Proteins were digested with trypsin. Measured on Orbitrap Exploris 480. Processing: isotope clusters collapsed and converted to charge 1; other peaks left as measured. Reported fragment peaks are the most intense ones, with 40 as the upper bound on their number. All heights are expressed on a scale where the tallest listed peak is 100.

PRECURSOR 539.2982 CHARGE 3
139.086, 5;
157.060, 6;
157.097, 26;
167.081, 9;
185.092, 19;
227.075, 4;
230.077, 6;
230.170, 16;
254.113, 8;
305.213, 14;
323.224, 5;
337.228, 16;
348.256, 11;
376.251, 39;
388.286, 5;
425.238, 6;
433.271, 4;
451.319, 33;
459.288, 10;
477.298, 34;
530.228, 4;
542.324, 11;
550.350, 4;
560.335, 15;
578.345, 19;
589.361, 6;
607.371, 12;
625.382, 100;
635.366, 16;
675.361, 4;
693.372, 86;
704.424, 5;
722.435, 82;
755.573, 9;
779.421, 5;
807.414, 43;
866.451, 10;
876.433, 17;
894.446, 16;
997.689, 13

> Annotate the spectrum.
int SP-28	157.097
int SP-18	167.081
int SP	185.092
int DN	230.077
whole tag	305.213
a1	348.256
b1	376.251
y1	451.319
b2-18	459.288
b2	477.298
a3	550.350
b3-18	560.335
b3	578.345
y3-18	607.371
y3	625.382
b4-18	675.361
b4	693.372
y4-18	704.424
y4	722.435
a5	779.421
b5	807.414
a6	866.451
b6-18	876.433
b6	894.446

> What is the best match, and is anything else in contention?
{"[TMTpro]-ATTDNSPSSK[TMTpro]": "very high"}

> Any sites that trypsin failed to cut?
Missed cleavages: none.

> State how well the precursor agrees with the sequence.
m/z calculated: 539.2976. Resulting error: +1.1 ppm.